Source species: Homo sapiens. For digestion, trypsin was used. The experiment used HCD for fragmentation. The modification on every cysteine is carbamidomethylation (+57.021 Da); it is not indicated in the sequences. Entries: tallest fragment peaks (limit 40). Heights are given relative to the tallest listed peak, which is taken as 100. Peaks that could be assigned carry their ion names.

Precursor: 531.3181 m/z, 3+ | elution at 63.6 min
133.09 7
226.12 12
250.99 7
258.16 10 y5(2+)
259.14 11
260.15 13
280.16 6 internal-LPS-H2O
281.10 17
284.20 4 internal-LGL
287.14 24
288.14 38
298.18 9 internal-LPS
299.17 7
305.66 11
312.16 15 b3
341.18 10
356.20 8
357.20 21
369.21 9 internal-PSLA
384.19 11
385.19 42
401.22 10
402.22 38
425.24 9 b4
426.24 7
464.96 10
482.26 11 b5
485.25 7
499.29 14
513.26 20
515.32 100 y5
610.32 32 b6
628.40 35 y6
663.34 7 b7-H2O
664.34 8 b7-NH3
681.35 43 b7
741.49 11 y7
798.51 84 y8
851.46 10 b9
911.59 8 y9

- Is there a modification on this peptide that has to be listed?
  No modification to report.

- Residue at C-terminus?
  Lysine, K.

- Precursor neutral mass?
  A neutral mass of 1590.932 Da follows from (m/z − 1.00728) × 3.

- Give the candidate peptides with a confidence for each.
  PVDLGQALGLLPSLAK
Estimated probability: 99%
Competing matches: -

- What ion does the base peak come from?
  That peak, m/z 515.32, is y5: the last 5 residues (PSLAK), charge 1+.